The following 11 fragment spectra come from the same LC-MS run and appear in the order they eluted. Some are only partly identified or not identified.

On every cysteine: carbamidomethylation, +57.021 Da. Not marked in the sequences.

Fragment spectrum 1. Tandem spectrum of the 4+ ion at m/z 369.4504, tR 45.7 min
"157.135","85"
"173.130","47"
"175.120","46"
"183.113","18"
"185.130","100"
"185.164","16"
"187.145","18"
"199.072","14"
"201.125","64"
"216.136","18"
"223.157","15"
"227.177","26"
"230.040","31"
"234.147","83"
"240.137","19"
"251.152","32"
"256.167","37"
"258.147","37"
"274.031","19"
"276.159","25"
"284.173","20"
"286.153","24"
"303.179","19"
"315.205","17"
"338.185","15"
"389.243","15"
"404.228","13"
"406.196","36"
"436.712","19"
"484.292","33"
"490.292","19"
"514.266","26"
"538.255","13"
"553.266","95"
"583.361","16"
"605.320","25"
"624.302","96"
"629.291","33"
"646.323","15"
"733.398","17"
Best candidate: LDLREDKDTIEK [high]
PTMs: none; Error: +3.4 ppm; Intensity explained: 14%; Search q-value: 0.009; Taxon: Bombyx mori; Precursor neutral mass: 1473.772 Da; Order not fixed by the main ion series: L1-K7, E11-K12
Interpreted peaks: 201.125 a(2)+, 258.147 y(2)-H2O+, 276.159 y(2)+, 389.243 y(3)+, 490.292 y(4)+, 605.320 y(5)+

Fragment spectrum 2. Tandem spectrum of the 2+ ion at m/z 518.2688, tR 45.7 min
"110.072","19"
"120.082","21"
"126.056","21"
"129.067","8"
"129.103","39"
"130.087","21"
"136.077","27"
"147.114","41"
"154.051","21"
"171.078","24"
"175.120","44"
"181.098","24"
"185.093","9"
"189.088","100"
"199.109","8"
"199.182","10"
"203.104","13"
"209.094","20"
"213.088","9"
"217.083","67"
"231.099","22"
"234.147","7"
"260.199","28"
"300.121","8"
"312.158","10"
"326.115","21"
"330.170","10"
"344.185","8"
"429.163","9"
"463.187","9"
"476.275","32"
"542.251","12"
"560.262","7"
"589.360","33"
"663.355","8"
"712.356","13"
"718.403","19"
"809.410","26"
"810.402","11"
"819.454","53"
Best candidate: SETEISEIK [very high]
PTMs: none; Error: +9.5 ppm; Intensity explained: 61%; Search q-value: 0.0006; Taxon: Bombyx mori; Precursor neutral mass: 1034.523 Da; Order not fixed by the main ion series: S1-E2, S6-E7
Interpreted peaks: 129.103 y(1)-H2O+, 130.087 y(1)-NH3+, 147.114 y(1)+, 189.088 a(2)+, 203.104 internal-ET-CO, 213.088 internal-ET-H2O, 217.083 b(2)+, 231.099 internal-ET, 260.199 y(2)+, 300.121 b(3)-H2O+, 312.158 internal-EIS-H2O, 330.170 internal-EIS, 344.185 internal-TEI, 429.163 b(4)-H2O+, 476.275 y(4)+, 542.251 b(5)-H2O+, 560.262 b(5)+, 589.360 y(5)+, 718.403 y(6)+, 819.454 y(7)+

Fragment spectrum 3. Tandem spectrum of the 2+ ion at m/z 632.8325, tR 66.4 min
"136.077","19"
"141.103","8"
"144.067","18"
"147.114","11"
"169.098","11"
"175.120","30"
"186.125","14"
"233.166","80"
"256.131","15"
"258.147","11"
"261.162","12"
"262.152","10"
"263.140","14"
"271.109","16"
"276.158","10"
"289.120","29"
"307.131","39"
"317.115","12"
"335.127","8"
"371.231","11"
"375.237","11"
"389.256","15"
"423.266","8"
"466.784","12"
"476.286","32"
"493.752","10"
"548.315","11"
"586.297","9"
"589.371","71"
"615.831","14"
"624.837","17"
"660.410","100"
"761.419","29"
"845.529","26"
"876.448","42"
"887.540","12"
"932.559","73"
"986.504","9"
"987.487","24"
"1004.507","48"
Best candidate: FIQDGDTVTLR [very high]
PTMs: none; Error: +3.6 ppm; Intensity explained: 39%; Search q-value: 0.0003; Taxon: Bombyx mori; Precursor neutral mass: 1263.650 Da; Order not fixed by the main ion series: F1-I2, G5-D6, T7-V8, T9-L10
Interpreted peaks: 175.120 y(1)+, 233.166 a(2)+, 261.162 b(2)+, 389.256 y(3)+, 493.752 y(9)-H2O++, 589.371 y(5)+, 761.419 y(7)+, 876.448 y(8)+, 986.504 y(9)-H2O+, 987.487 y(9)-NH3+, 1004.507 y(9)+

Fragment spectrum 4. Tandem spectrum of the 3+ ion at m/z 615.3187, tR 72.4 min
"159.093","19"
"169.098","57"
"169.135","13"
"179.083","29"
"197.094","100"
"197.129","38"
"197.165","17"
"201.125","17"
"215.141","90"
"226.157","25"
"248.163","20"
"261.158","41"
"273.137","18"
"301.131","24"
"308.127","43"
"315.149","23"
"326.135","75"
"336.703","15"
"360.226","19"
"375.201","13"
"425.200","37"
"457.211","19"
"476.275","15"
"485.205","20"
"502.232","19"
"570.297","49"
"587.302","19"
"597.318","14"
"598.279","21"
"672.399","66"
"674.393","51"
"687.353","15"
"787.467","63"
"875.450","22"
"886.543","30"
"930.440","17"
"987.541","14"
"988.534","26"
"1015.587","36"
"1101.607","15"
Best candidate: ELPKFANEQDPVEVTK [low]
Precursor neutral mass: 1842.934 Da
Interpreted peaks: 215.141 a(2)+, 248.163 y(2)+, 336.703 y(6)++, 476.275 y(4)+, 672.399 y(6)+

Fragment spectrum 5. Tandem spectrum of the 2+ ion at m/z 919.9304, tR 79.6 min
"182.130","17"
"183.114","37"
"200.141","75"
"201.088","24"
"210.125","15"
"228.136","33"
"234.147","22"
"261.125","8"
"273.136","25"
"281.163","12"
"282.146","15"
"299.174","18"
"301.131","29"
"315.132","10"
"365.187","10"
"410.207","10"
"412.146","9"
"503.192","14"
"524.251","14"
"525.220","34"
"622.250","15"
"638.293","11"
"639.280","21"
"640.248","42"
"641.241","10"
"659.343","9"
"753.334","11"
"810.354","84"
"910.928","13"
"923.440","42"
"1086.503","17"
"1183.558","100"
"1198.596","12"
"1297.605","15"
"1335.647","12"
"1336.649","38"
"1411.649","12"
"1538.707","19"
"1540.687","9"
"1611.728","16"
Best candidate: QVAENNPYLGIDCMSK [very high]
PTMs: only the fixed ones; Error: +6.7 ppm; Intensity explained: 75%; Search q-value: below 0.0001; Taxon: Bombyx mori; Precursor neutral mass: 1837.846 Da; Order not fixed by the main ion series: Q1-V2, S15-K16
Interpreted peaks: 200.141 a(2)+, 201.088 internal-AE, 210.125 b(2)-H2O+, 228.136 b(2)+, 234.147 y(2)+, 261.125 internal-PY, 281.163 b(3)-H2O+, 282.146 b(3)-NH3+, 299.174 b(3)+, 315.132 internal-AEN, 365.187 y(3)+, 410.207 b(4)-H2O+, 524.251 b(5)-H2O+, 525.220 y(4)+, 638.293 b(6)-H2O+, 639.280 b(6)-NH3+, 640.248 y(5)+, 659.343 internal-PYLGID, 753.334 y(6)+, 810.354 y(7)+, 910.928 prec-H2O++, 923.440 y(8)+, 1086.503 y(9)+, 1183.558 y(10)+, 1297.605 y(11)+, 1411.649 y(12)+, 1540.687 y(13)+, 1611.728 y(14)+

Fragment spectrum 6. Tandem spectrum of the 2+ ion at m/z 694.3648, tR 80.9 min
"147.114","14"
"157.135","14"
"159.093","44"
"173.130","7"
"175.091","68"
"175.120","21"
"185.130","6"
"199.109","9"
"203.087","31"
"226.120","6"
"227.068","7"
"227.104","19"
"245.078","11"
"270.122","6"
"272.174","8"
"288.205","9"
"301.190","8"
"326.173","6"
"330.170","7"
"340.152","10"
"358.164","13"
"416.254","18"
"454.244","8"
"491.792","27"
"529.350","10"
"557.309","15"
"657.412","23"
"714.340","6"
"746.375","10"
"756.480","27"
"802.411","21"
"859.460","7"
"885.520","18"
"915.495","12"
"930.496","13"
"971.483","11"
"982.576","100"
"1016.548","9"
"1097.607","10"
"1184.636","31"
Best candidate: GVFLGTVNAPCPR [high]
PTMs: only the fixed ones; Error: +5.2 ppm; Intensity explained: 9%; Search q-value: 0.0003; Taxon: Bombyx mori; Precursor neutral mass: 1386.715 Da; Order not fixed by the main ion series: G1-L4, G5-V7, N8-C11
Interpreted peaks: 175.120 y(1)+, 272.174 y(2)+, 557.309 b(6)-H2O+, 714.340 y(6)+, 971.483 y(9)+
Looks chimeric with: AMSDPEVQQILR/2 at m/z 693.86, with 203.087 b(2)+, 288.205 y(2)+, 529.350 y(4)+, 657.412 y(5)+, 756.480 y(6)+, 885.520 y(7)+, 982.576 y(8)+, 1097.607 y(9)+, 1184.636 y(10)+

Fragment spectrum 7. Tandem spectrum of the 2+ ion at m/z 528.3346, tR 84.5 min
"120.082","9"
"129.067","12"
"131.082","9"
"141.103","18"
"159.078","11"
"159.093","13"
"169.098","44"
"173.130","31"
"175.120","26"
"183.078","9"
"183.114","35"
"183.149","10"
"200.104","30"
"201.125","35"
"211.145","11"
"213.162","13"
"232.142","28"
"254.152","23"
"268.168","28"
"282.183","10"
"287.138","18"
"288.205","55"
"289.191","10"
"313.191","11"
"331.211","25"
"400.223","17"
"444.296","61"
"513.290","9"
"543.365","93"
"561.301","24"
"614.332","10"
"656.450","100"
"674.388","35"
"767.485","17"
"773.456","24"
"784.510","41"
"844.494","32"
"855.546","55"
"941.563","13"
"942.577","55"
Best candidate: LSAQLVLVGR [very high]
PTMs: none; Error: +4.5 ppm; Intensity explained: 66%; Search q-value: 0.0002; Taxon: Bombyx mori; Precursor neutral mass: 1054.655 Da; Order not fixed by the main ion series: none
Interpreted peaks: 131.082 internal-SA-CO, 159.078 internal-SA, 173.130 a(2)+, 175.120 y(1)+, 183.114 b(2)-H2O+, 200.104 internal-AQ, 201.125 b(2)+, 213.162 internal-LV, 232.142 y(2)+, 254.152 b(3)-H2O+, 287.138 internal-SAQ, 313.191 internal-AQL, 331.211 y(3)+, 400.223 b(4)+, 444.296 y(4)+, 543.365 y(5)+, 656.450 y(6)+, 767.485 y(7)-NH3+, 784.510 y(7)+, 855.546 y(8)+, 942.577 y(9)+

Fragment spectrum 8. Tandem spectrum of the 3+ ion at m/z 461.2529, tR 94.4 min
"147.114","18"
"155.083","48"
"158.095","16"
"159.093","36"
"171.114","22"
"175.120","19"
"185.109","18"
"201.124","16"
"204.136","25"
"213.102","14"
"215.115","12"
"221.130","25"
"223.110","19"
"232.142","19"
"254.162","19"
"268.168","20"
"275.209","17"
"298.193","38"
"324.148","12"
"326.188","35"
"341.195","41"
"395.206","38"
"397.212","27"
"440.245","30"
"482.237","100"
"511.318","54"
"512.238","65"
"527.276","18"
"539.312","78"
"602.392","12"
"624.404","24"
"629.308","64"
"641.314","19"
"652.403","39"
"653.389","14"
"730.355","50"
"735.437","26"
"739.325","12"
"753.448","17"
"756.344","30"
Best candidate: RPWVLTFSYGR [very high]
PTMs: none; Error: +4.8 ppm; Intensity explained: 53%; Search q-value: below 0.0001; Precursor neutral mass: 1380.737 Da; Order not fixed by the main ion series: R1-P2
Interpreted peaks: 158.095 y(1)-NH3+, 159.093 immonium W, 175.120 y(1)+, 215.115 y(2)-NH3+, 232.142 y(2)+, 254.162 b(2)+, 395.206 y(3)+, 440.245 b(3)+, 482.237 y(4)+, 511.318 a(4)+, 539.312 b(4)+, 624.404 a(5)+, 629.308 y(5)+, 652.403 b(5)+, 730.355 y(6)+, 735.437 b(6)-H2O+, 753.448 b(6)+

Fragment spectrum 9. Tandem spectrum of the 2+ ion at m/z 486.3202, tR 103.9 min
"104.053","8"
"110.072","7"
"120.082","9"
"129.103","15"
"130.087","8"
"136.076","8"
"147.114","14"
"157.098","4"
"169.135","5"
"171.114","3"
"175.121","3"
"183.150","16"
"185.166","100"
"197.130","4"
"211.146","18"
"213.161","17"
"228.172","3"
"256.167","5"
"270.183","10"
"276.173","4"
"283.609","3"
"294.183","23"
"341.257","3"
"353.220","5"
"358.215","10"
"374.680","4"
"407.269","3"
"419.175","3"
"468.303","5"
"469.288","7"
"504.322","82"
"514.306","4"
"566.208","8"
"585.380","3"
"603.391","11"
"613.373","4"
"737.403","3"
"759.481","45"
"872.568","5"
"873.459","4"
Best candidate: VIGVVPLFK [very high]
PTMs: none; Error: +4.4 ppm; Intensity explained: 84%; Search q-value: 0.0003; Precursor neutral mass: 970.626 Da; Order not fixed by the main ion series: none
Interpreted peaks: 120.082 immonium F, 129.103 y(1)-H2O+, 130.087 y(1)-NH3+, 147.114 y(1)+, 157.098 internal-GV, 169.135 internal-VP-CO, 171.114 internal-IG, 183.150 internal-PL-CO, 185.166 a(2)+, 197.130 internal-VP, 211.146 internal-PL, 213.161 b(2)+, 256.167 internal-GVV, 270.183 b(3)+, 276.173 y(2)-H2O+, 294.183 y(2)+, 353.220 internal-GVVP, 358.215 internal-PLF, 407.269 y(3)+, 504.322 y(4)+, 603.391 y(5)+, 759.481 y(7)+, 872.568 y(8)+

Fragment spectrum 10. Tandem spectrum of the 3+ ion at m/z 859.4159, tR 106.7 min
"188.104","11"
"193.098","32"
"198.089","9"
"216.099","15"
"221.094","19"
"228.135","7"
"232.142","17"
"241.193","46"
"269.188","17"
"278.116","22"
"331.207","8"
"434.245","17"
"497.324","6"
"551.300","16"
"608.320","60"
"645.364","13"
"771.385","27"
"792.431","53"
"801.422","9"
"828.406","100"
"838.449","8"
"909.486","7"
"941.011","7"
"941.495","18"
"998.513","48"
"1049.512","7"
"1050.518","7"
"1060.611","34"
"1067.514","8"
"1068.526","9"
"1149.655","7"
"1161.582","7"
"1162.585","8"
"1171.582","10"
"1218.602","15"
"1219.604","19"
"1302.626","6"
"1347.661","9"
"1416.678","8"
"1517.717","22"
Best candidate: AGLGYGTGYGLGYGAGYGLGYGGYVGR [high]
PTMs: none; Error: +4.9 ppm; Intensity explained: 62%; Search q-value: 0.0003; Taxon: Bombyx mori; Precursor neutral mass: 2575.226 Da; Order not fixed by the main ion series: A1-G12, Y13-A15, G23-Y24, G26-R27
Interpreted peaks: 193.098 internal-GY-CO, 198.089 internal-GTG-H2O, 216.099 internal-GTG, 221.094 internal-GY, 228.135 internal-GLG, 232.142 y(2)+, 278.116 internal-GYG, 331.207 y(3)+, 551.300 y(5)+, 608.320 y(6)+, 771.385 y(7)+, 828.406 y(8)+, 941.495 y(9)+, 998.513 y(10)+, 1049.512 b(12)-H2O+, 1050.518 b(12)-H2O+ M+1, 1067.514 b(12)+, 1068.526 b(12)+ M+1, 1161.582 y(11)+, 1162.585 y(11)+ M+1, 1218.602 y(12)+, 1219.604 y(12)+ M+1

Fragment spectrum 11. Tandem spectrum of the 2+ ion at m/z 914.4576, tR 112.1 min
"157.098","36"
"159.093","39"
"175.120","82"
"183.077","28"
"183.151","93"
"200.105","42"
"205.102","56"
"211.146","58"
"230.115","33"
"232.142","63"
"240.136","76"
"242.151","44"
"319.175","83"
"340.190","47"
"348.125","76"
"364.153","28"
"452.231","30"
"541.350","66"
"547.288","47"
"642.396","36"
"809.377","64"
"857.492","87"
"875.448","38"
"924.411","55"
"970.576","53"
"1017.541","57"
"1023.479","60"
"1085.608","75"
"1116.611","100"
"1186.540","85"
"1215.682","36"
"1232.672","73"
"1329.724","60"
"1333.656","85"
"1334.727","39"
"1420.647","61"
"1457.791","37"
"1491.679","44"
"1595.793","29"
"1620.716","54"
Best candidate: TMDFTFDLSQTPVIGR [very high]
PTMs: none; Error: +7.3 ppm; Intensity explained: 31%; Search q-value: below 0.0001; Precursor neutral mass: 1826.901 Da; Order not fixed by the main ion series: T1-D3, F4-T5, S9-Q10, P12-I14
Interpreted peaks: 175.120 y(1)+, 205.102 a(2)+, 232.142 y(2)+, 348.125 b(3)+, 364.153 internal-DFT, 541.350 y(5)+, 642.396 y(6)+, 857.492 y(8)+, 970.576 y(9)+, 1085.608 y(10)+, 1232.672 y(11)+

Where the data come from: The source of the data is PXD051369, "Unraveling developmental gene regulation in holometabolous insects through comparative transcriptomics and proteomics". The sample originates from Bombyx mori. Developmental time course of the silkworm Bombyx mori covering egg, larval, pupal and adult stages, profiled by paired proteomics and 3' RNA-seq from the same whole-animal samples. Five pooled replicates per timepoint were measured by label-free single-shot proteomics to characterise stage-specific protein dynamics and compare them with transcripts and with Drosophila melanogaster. Sample conditions: material: whole animal; time: egg, freshly laid (white); stage: egg. Protease for the digest: trypsin. Instrument: Orbitrap Exploris 480 (fragmentation by HCD).